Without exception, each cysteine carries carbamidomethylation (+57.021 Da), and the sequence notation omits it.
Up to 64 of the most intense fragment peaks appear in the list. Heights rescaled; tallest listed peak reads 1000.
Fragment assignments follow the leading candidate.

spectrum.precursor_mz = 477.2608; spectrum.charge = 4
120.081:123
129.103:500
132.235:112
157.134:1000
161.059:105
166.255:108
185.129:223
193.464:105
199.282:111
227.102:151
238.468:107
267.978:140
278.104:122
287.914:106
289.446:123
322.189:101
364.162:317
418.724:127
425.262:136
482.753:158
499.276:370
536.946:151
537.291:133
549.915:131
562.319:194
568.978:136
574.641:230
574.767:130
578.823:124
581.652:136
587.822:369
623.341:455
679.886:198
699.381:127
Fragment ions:
y3	425.262
y4	562.319
y5	699.381
y6(2+)	418.724
y7(2+)	482.753
y9(2+)	587.822
y10(2+)	623.341
y11(2+)	679.886
y12(3+)	499.276
y14(3+)	574.641
b2	185.129
a2	157.134
internal-PE	227.102
internal-HLA	322.189
internal-PEH	364.162
Possible sequences:
1) ALPEHLAPLQHHHHRL: 0.99
Modified residues: none
Elemental formula: C86H132N30O20
Theoretical neutral mass: 1905.0234 Da
Cleavages seen: 10 of 15
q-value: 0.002
Neutral mass: 1905.014 Da
Residues whose order the peaks leave open: A1-L2, P3-E4, P8-L9, H14-L16

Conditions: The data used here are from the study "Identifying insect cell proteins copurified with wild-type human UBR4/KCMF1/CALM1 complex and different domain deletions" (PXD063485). The analysed material came from Trichoplusia ni. Sample conditions: strain: High Five cells; material: purified recombinant human UBR4/KCMF1/CALM1 complex with copurified insect proteins; extract: HisTrap affinity and size-exclusion purification. Proteolysis was carried out with Asp-N. Fragmentation: HCD; instrument: Orbitrap Exploris 480.